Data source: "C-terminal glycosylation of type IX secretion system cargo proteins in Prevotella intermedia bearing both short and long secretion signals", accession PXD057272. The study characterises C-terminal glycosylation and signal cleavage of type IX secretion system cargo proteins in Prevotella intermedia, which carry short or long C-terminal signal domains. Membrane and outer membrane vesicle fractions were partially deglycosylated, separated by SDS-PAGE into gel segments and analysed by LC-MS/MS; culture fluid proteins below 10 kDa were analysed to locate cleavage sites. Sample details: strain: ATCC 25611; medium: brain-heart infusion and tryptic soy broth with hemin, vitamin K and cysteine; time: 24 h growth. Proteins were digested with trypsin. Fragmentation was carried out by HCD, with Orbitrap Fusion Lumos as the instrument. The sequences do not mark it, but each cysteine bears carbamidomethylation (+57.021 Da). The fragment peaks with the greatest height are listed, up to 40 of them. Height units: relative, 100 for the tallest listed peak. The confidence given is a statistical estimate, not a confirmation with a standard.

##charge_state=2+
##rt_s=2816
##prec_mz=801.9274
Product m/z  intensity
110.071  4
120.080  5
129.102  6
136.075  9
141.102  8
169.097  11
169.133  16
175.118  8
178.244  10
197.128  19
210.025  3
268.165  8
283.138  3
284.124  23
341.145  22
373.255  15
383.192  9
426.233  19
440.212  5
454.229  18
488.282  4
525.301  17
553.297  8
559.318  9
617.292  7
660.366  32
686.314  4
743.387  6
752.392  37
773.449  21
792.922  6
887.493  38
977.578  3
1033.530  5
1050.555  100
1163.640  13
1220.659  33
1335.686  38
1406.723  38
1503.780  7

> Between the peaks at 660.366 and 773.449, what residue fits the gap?
Spacing 113.083 -> leucine or isoleucine (L/I), residue mass 113.084.

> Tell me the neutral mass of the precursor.
Evaluating 2 × (m/z − 1.00728) gives 1601.840 Da.

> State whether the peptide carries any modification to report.
Yes, modified as follows: deamidation on N4.

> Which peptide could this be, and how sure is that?
VPAN[Deamidated]GIYNLTADVVR [99%]

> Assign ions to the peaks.
136.075	Y immonium
141.102	internal PA-CO
169.097	internal PA
169.133	a2
175.118	y1
197.128	b2
268.165	b3
284.124	internal PAN[Deamidated]
341.145	internal PAN[Deamidated]G
373.255	y3
383.192	b4
440.212	b5
454.229	internal PAN[Deamidated]GI
488.282	y4
525.301	a6
553.297	b6
559.318	y5
617.292	internal PAN[Deamidated]GIY
660.366	y6
743.387	y14-H2O^2+
752.392	y14^2+
773.449	y7
792.922	precursor-H2O^2+
887.493	y8
1033.530	y9-NH3
1050.555	y9
1163.640	y10
1220.659	y11
1335.686	y12
1406.723	y13
1503.780	y14

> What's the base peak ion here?
The signal at m/z 1050.555 corresponds to y9, namely the last 9 residues (YNLTADVVR), charge 1+.

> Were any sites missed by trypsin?
No, none.

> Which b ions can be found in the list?
b2, b3, b4, b5 and b6.

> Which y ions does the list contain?
y1, y3, y4, y5, y6, y7, y8, y9, y10, y11, y12, y13 and y14.